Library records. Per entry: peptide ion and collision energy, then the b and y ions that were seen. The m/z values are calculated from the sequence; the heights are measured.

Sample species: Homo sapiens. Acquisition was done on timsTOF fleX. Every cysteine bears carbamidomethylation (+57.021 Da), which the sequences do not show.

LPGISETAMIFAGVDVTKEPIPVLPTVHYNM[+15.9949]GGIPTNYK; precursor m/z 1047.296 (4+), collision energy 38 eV
622.3195 = 100 <y5>, 854.4116 = 75 <y15++>, 980.5084 = 62 <b19++>, 900.4495 = 58 <b9>, 1178.6039 = 56 <y21++>, 1009.0142 = 55 <y18++>, 468.2816 = 44 <b5>, 996.4819 = 44 <y9>
698.3719 = 30 <b7>, 769.4091 = 24 <b8>

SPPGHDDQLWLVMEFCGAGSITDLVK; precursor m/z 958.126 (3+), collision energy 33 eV
960.5360 = 100 <y10>, 1133.5011 = 96 <b10>, 1257.5569 = 84 <b23++>, 775.4560 = 71 <y7>, 673.3304 = 66 <b12++>, 903.5146 = 49 <y9>, 1345.6536 = 19 <b12>

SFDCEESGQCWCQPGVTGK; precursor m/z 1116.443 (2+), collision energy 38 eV
305.1819 = 100 <y3>, 1040.3625 = 85 <b9>, 686.3832 = 78 <y7>, 846.4138 = 66 <y8>, 558.3246 = 34 <y6>, 1546.5032 = 30 <b12>, 510.1653 = 19 <b4>, 1192.5238 = 15 <y10>
1593.6785 = 13 <y14>

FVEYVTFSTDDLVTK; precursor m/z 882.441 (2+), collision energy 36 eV
638.3184 = 100 <b5>, 739.3661 = 96 <b6>, 1126.5626 = 91 <y10>, 791.4146 = 86 <y7>, 878.4465 = 75 <y8>, 460.3130 = 73 <y4>, 539.2500 = 58 <b4>, 1225.6311 = 48 <y11>
690.3668 = 39 <y6>, 376.1867 = 34 <b3>, 886.4345 = 29 <b7>, 1189.5411 = 17 <b10>, 1025.5150 = 12 <y9>

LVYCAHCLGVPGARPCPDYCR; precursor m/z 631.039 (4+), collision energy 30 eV
889.4002 = 100 <y15++>, 993.4482 = 100 <y17++>, 674.7979 = 98 <y11++>, 752.8428 = 84 <y13++>, 626.2715 = 82 <y10++>, 904.3804 = 70 <b7>, 710.2927 = 65 <y5>, 724.3321 = 60 <y12++>
484.1917 = 55 <y7++>, 1074.4860 = 54 <b9>, 498.2129 = 44 <y3>, 452.6938 = 12 <b7++>, 967.3760 = 10 <y7>, 1173.5543 = 10 <b10>